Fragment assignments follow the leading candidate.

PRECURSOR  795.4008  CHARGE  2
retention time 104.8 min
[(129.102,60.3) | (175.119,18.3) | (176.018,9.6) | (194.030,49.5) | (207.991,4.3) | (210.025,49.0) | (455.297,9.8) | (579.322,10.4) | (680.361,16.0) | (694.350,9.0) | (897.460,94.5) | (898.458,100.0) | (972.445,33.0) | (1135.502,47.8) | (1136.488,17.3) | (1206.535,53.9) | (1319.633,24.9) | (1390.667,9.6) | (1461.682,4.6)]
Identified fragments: 175.119: y1, 579.322: y4, 694.350: y5, 972.445: y7, 1135.502: y8, 1206.535: y9, 1319.633: y10, 1390.667: y11, 1461.682: y12, 455.297: b5
Candidate peptides:
1. KAALAYYDDFKER - near certain
Modified residues: none | Calculated monoisotopic mass: 1588.7886 Da | Cleavages seen: 9 of 12 | Protein match: Uncharacterized protein (PP_5467, A0A140FW16) | Location: 35-47 | Species: Pseudomonas putida | Measured neutral mass: 1588.787 Da

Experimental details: Organism: Pseudomonas putida KT2440. Conditions of this sample: strain: PaW85 (KT2440 isogenic); material: whole cells; genotype: truA deletion; medium: M9 glucose + casamino acids; time: mid-log phase. The digesting enzyme was trypsin. The spectra were recorded on LTQ Orbitrap XL.